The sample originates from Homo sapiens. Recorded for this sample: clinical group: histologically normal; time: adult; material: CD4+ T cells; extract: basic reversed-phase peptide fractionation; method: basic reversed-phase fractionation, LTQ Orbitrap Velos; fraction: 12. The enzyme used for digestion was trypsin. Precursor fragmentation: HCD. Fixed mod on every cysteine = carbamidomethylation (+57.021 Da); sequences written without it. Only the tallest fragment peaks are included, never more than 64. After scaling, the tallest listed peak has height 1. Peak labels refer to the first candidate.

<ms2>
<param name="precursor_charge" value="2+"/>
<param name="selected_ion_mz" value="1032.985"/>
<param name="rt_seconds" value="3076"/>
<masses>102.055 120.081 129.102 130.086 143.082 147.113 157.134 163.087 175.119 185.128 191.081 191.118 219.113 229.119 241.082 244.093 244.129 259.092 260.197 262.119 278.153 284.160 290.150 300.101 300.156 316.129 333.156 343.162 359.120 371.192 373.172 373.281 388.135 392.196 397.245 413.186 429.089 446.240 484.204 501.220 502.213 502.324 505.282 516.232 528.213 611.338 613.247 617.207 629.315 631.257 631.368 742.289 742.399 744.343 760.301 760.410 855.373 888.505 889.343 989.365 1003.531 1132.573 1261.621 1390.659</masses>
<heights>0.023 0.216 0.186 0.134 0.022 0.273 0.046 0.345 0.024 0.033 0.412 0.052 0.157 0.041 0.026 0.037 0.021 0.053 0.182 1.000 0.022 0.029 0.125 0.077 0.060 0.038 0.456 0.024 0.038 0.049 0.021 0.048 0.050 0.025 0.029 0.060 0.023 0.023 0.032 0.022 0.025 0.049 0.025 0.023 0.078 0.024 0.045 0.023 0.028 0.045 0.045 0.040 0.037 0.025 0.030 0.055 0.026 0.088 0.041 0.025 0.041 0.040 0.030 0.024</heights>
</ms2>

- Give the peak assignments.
    147.113 y_1
  260.197 y_2
  373.281 y_3
  502.324 y_4
  631.368 y_5
  760.410 y_6
  888.505 y_7
  1003.531 y_8
  1132.573 y_9
  1261.621 y_10
  1390.659 y_11
  191.081 b_1
  262.119 b_2
  333.156 b_3
  446.240 b_4
  129.102 y_1-H2O
  130.086 y_1-NH3
  742.399 y_6-H2O
  744.343 y_12-NH3²⁺
  163.087 a_1
  143.082 internal-AA
  157.134 internal-AL-CO
  185.128 internal-AL
  229.119 internal-LD
  241.082 internal-EE-H2O
  244.093 internal-NE
  244.129 internal-DK
  259.092 internal-EE
  300.156 internal-ALD
  343.162 internal-LDN
  359.120 internal-DNE
  371.192 internal-AALD
  373.172 internal-EDK
  388.135 internal-EEE
  501.220 internal-EEEI
  502.213 internal-EEDK
  516.232 internal-KEEE
  102.055 E immonium
  120.081 F immonium

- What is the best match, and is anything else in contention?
  1. (carb)-FAALDNEEEDKEEEIIK | 99%

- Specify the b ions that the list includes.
  b1, b2, b3 and b4.